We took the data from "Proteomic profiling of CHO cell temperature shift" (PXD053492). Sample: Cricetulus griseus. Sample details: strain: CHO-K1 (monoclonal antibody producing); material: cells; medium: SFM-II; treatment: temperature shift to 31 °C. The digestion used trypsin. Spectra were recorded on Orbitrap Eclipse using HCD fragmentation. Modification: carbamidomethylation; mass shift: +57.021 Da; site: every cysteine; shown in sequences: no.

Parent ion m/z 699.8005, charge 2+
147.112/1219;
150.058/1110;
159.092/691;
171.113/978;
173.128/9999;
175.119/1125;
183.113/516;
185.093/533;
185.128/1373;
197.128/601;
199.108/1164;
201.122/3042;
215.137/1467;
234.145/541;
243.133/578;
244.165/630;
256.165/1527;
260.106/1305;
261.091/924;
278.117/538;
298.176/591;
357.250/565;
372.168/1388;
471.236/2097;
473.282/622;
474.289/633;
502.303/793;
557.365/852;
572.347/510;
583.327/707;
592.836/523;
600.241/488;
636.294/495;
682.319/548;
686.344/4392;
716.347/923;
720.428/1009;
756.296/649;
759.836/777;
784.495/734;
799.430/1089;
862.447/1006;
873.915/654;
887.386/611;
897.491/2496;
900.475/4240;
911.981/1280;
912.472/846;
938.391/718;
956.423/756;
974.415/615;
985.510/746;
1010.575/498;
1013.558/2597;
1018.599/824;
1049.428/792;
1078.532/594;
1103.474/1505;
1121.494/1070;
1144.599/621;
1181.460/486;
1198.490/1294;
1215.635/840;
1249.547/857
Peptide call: SIEDFAHSSFQM (confidence 0.80); or something unlisted (confidence 0.20)
Measured neutral mass: 1397.586 Da
Peaks accounted for:
- a2, 173.128
- b2, 201.122
- b10-H2O, 1103.474
- y2-H2O, 260.106
- y10, 1198.490
- y1, 150.058
- b10, 1121.494
- y2-NH3, 261.091
- b11, 1249.547
- b9-H2O, 956.423
- b9, 974.415
- b8, 887.386
- y2, 278.117
- b2-H2O, 183.113
- y10-NH3, 1181.460